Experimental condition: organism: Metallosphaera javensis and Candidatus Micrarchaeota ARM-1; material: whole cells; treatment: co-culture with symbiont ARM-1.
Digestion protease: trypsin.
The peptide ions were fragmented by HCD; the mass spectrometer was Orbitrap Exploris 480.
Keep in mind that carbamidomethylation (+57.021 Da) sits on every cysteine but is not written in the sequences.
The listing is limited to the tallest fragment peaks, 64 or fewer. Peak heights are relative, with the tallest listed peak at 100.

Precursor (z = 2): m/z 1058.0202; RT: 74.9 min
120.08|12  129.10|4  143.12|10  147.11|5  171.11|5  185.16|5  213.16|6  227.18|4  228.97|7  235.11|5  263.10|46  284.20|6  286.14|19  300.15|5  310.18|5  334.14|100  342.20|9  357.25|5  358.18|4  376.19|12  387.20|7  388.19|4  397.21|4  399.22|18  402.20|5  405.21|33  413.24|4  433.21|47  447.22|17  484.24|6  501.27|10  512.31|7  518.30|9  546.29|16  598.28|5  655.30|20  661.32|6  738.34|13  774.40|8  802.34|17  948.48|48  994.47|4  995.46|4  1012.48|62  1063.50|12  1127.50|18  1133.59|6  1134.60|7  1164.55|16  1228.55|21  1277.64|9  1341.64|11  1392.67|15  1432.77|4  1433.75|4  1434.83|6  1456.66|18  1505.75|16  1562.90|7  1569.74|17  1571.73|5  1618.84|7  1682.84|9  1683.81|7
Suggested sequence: FDAIVLDLTDPIM(+15.99)GNSSYK [confident]
Elemental formula: C94H147N21O32S
Intensity explained: 71%
Backbone bonds with an ion: 16 of 18
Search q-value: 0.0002
Neutral mass: 2114.026 Da
Residues the ladder does not order: F1-D2, P11-I12
Ions assigned:
  147.11 y1
  310.18 y2
  397.21 y3
  484.24 y4
  598.28 y5
  655.30 y6
  802.34 y7
  1012.48 y9
  1127.50 y10
  1228.55 y11
  1341.64 y12
  1456.66 y13
  1569.74 y14
  263.10 b2
  334.14 b3
  447.22 b4
  546.29 b5
  774.40 b7
  129.10 y1-H2O
  738.34 y7-CH4SO
  948.48 y9-CH4SO
  994.47 y9-H2O
  995.46 y9-NH3
  1063.50 y10-CH4SO
  1164.55 y11-CH4SO
  1277.64 y12-CH4SO
  1392.67 y13-CH4SO
  1505.75 y14-CH4SO
  235.11 a2
  518.30 a5
  185.16 IV-CO internal
  213.16 IV internal
  284.20 AIV internal
  300.15 DAI internal
  342.20 LDL internal
  358.18 PIM(+15.99) internal
  399.22 DAIV internal
  120.08 imm. F